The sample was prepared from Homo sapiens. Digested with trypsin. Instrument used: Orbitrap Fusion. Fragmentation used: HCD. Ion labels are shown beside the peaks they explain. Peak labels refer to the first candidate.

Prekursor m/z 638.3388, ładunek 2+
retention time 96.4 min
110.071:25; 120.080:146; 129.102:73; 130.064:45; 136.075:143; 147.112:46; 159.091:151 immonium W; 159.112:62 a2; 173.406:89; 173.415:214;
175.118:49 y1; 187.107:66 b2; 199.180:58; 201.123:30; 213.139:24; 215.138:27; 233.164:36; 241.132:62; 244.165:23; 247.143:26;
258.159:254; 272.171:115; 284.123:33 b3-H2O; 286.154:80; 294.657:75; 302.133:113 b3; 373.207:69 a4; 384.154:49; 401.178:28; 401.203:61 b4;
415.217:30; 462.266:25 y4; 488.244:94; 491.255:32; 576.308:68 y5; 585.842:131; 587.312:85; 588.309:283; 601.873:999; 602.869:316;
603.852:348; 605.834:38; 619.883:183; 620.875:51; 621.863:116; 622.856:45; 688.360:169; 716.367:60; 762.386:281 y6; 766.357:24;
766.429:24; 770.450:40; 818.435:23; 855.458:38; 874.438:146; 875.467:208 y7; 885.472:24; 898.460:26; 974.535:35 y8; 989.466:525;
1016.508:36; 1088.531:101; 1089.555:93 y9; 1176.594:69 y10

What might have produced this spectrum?
VSDVIWNSLSR 0.99

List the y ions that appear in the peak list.
y1, y4, y5, y6, y7, y8, y9 and y10.